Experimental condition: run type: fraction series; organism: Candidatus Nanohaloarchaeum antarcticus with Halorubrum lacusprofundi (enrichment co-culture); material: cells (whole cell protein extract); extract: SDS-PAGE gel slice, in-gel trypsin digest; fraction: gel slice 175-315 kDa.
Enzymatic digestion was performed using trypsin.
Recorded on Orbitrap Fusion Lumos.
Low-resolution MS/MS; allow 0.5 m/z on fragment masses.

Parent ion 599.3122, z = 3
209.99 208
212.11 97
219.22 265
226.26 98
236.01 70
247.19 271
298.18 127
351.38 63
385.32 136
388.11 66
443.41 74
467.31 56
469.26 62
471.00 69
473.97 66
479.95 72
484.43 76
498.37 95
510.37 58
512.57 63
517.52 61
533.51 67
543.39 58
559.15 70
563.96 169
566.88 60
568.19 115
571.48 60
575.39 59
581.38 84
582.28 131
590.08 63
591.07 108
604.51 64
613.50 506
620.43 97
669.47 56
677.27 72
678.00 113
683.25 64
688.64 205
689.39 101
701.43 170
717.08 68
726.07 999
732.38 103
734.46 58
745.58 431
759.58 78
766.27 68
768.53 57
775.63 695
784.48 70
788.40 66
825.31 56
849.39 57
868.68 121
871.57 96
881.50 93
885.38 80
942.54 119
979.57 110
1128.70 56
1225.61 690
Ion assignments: 219.22: a2 | 247.19: b2 | 351.38: y6(2+) | 571.48: b5 | 613.50: y12(2+) | 701.43: y6 | 726.07: y14(2+) | 775.63: y15(2+) | 788.40: y7 | 885.38: y8 | 942.54: y9 | 1128.70: y11 | 1225.61: y12
Rank 1: FVVPKPGEGPSPEAQEK [0.99]
Modified residues: none; Formula: C81H126N20O26; Error: -0.2 ppm; Explained intensity: 46%; Bond coverage: 8 of 16; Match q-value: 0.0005; Residues the ladder does not order: F1-V2, P4-K5, G7-E8, P12-K17